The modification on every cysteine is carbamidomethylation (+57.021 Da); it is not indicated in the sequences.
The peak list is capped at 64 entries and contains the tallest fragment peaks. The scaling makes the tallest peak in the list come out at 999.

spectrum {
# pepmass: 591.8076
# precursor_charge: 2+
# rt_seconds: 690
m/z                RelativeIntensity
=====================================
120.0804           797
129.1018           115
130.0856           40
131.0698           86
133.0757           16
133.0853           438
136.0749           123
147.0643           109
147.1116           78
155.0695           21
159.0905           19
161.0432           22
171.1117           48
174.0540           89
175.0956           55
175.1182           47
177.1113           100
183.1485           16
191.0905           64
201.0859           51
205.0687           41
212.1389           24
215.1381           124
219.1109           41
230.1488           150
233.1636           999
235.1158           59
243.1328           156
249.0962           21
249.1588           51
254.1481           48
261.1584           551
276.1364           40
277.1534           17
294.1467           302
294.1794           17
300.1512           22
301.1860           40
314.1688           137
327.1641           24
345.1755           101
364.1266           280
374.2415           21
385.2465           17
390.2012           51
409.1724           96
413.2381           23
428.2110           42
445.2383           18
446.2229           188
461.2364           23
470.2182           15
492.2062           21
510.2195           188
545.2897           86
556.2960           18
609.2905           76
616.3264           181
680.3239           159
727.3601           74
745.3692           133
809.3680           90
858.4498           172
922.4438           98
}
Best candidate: LFLEAVTN(deam)M(ox)K 99%
PTMs: deamidation on N8 and oxidation on M9; Calculated mass: 1181.6002 Da; Error: +0.4 ppm; Backbone bonds with an ion: 8 of 9; Precursor neutral mass: 1181.601 Da; Residues whose order the peaks leave open: L1-F2
Fragment ions:
* 147.11 = y1
* 294.15 = y2
* 409.17 = y3
* 510.22 = y4
* 609.29 = y5
* 680.32 = y6
* 809.37 = y7
* 922.44 = y8
* 261.16 = b2
* 374.24 = b3
* 129.10 = y1-H2O
* 130.09 = y1-NH3
* 230.15 = y2-CH4SO
* 276.14 = y2-H2O
* 345.18 = y3-CH4SO
* 446.22 = y4-CH4SO
* 492.21 = y4-H2O
* 545.29 = y5-CH4SO
* 616.33 = y6-CH4SO
* 745.37 = y7-CH4SO
* 858.45 = y8-CH4SO
* 233.16 = a2
* 171.11 = internal AV
* 201.09 = internal EA
* 215.14 = internal LE-CO
* 243.13 = internal LE
* 300.15 = internal EAV
* 314.17 = internal LEA
* 390.20 = internal FLE
* 413.24 = internal LEAV
* 461.24 = internal FLEA
* 120.08 = imm. F

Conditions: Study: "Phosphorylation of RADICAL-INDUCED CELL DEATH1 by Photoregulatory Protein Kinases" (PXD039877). Species: Arabidopsis thaliana. Sample details: material: recombinant GST-RCD1 protein; treatment: in vitro kinase assay with GST-PPK3; extract: TiO2 phosphopeptide enrichment. The protein sample was treated with trypsin for digestion. Fragmentation was carried out by HCD, with Q Exactive HF as the instrument.